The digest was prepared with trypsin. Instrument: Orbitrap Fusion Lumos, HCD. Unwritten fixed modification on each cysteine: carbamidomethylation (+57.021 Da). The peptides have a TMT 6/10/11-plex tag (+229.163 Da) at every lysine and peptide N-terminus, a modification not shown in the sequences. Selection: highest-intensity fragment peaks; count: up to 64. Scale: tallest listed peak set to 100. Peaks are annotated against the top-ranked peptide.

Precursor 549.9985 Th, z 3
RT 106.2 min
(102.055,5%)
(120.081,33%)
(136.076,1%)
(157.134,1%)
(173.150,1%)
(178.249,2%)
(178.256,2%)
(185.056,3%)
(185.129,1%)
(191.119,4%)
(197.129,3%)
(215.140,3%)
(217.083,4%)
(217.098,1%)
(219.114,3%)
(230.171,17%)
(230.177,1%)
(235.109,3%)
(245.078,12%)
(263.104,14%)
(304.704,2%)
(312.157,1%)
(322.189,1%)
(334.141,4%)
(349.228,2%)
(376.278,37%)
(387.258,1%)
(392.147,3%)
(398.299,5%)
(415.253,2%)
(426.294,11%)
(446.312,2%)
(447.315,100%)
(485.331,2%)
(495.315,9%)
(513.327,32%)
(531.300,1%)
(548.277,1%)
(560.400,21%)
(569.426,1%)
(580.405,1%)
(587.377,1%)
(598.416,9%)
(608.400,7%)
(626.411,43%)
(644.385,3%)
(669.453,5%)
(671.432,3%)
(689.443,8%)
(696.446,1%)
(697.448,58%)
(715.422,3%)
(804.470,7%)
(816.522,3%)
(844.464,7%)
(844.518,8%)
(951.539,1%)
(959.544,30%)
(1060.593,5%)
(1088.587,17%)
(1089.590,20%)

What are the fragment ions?
376.28 → y1 +K
447.32 → y2 +A
560.40 → y3 +I
689.44 → y4 +E
804.47 → y5 +D
951.54 → y6 +F
426.29 → b2 +PV
513.33 → b3 +S
626.41 → b4 +L
697.45 → b5 +A
844.52 → b6 +F
959.54 → b7 +D
1088.59 → b8 +E
671.43 → y4-H2O
495.32 → b3-H2O
608.40 → b4-H2O
398.30 → a2
485.33 → a3
598.42 → a4
669.45 → a5
816.52 → a6
1060.59 → a8
157.13 → int. LA-CO
185.13 → int. LA
191.12 → int. AF-CO
217.08 → int. DE-CO
219.11 → int. AF
235.11 → int. FD-CO
245.08 → int. DE
263.10 → int. FD
334.14 → int. AFD
392.15 → int. FDE
102.06 → immonium E
120.08 → immonium F
230.17 → intact tag
1089.59 → b8 isotope

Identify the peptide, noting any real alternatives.
1. PVSLAFDEIAK (99%)